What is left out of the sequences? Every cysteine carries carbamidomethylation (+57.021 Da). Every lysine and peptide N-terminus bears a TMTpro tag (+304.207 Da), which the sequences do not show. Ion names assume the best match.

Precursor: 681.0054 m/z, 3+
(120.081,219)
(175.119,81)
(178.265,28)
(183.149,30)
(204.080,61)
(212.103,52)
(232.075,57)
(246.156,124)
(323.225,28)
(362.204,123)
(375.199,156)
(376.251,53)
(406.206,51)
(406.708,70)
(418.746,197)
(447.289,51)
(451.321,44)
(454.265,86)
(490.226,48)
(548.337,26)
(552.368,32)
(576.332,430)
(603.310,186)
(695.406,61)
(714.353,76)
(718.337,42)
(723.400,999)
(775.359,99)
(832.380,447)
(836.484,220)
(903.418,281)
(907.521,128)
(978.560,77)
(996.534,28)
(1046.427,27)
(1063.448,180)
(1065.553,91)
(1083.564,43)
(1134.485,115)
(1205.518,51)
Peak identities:
mz,ion
120.081,immonium F
175.119,y1
204.080,internal AC-CO
232.075,internal AC
246.156,y2
375.199,y3
376.251,b1
447.289,b2
490.226,y4
548.337,a3
576.332,b3
603.310,y5
695.406,a4
718.337,y6
723.400,b4
775.359,y7
832.380,y8
836.484,b5
903.418,y9
907.521,b6
978.560,b7
1046.427,y10-NH3
1063.448,y10
1134.485,y11
1205.518,y12
Ranked matches: {"AAEFLAACAGGDLDEAR": "99%"}
Monoisotopic mass: 2039.9907 Da | Share of listed intensity explained: 81% | Bond coverage: 16 of 16 | From protein: Protein phosphatase 1 regulatory subunit 12C (Ppp1r12c, Q3UMT1) | Stretches of unproven order: none

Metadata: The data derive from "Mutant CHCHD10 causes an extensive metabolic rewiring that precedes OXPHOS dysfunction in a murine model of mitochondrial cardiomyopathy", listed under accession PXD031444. Biological source: Mus musculus. Experimental condition: material: heart. Proteins were cut into peptides with trypsin. Note that the data were acquired on Orbitrap Fusion Lumos with HCD fragmentation.